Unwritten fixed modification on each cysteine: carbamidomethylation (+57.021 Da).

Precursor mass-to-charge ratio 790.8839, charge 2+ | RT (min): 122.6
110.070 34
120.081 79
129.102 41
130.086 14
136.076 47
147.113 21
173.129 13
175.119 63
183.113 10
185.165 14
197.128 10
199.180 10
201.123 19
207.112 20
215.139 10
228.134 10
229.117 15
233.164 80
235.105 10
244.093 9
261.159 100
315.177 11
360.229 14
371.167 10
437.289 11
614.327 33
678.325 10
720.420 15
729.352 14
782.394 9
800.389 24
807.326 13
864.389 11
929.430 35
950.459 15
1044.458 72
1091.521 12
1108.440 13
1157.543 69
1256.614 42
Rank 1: IFVLDEADQM(ox)LDR
Confidence: 0.99
Cleavages seen: 5 of 12; Taxon: Schistosoma mansoni; Neutral mass: 1579.753 Da; Order not fixed by the main ion series: I1-F2, L4-E6, A7-D8, Q9-D12
Fragment assignments: imm F at 120.08 | y1 at 175.12 | a2 at 233.16 | b2 at 261.16 | b3 at 360.23 | y5-CH4SO at 614.33 | y5 at 678.33 | y6-CH4SO at 729.35 | y7-CH4SO at 800.39 | y7 at 864.39 | y8-CH4SO at 929.43 | y9-CH4SO at 1044.46 | y10-CH4SO at 1157.54 | y11-CH4SO at 1256.61

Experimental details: The sample was sourced from Schistosoma mansoni. Sample details: material: male head; time: adult, 45 days after mouse infection; sex: male. Proteins were proteolysed with trypsin.